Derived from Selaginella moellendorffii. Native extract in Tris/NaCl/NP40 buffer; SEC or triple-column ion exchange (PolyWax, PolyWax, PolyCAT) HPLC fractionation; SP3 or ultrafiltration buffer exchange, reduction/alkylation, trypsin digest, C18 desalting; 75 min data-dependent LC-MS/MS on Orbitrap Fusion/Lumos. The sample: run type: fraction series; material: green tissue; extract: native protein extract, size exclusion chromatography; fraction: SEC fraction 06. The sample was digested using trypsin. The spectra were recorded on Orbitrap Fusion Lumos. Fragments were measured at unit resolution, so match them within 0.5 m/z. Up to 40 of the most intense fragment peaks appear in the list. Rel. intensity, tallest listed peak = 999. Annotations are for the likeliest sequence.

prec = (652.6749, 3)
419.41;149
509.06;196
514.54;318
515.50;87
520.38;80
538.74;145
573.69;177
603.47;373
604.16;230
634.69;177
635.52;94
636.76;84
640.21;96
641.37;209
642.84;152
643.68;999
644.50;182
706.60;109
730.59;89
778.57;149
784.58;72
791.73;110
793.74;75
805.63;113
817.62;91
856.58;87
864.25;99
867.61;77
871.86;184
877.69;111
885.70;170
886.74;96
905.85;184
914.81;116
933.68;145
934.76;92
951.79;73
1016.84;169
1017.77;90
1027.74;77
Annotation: 905.85 b(15)++ | 778.57 b(6) | 538.74 b(9)++ | 791.73 b(13)++ | 793.74 y(13)++ | 951.79 y(8) | 784.58 y(13)-H2O++
Matches:
1. RLTYDEVQAQTYLEVK (confidence 0.90)
PTMs: none; Chemical formula: C87H138N22O29; Cleavages seen: 6 of 15; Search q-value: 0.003; Stretches of unproven order: R1-T3, Y4-E6, V7-Q8, Q10-L13, E14-V15